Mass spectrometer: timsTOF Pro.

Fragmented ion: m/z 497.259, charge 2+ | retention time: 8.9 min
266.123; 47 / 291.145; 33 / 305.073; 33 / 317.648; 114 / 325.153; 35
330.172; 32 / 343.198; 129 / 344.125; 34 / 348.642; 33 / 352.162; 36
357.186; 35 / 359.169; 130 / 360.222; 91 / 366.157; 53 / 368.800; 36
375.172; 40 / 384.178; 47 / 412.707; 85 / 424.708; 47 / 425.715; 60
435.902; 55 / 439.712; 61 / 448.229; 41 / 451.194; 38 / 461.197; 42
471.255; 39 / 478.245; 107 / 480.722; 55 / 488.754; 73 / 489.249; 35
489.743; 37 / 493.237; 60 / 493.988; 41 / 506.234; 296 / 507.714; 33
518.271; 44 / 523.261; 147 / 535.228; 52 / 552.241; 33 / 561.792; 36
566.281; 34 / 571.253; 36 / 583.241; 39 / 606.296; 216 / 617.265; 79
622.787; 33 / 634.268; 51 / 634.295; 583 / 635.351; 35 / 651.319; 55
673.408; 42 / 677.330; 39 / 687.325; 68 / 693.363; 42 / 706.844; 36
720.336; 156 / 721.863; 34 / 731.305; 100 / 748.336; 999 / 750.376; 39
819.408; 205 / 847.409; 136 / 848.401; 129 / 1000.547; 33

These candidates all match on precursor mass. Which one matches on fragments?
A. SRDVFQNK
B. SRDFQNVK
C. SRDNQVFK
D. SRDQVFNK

SRDFQNVK, candidate B. Compare the matched b and y ions: 4 for A, 9 for B, 4 for C and 4 for D.

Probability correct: 99%
Annotated peaks:
  317.65 b(5)++
  343.20 y(3)-NH3+
  359.17 b(3)+
  360.22 y(3)+
  366.16 b(6)-NH3++
  471.26 y(4)-NH3+
  488.75 parent-NH3++
  506.23 b(4)+
  606.30 a(5)+
  617.27 b(5)-NH3+
  634.30 b(5)+
  635.35 y(5)+
  720.34 a(6)+
  731.31 b(6)-NH3+
  748.34 b(6)+
  750.38 y(6)+
  819.41 a(7)+
  847.41 b(7)+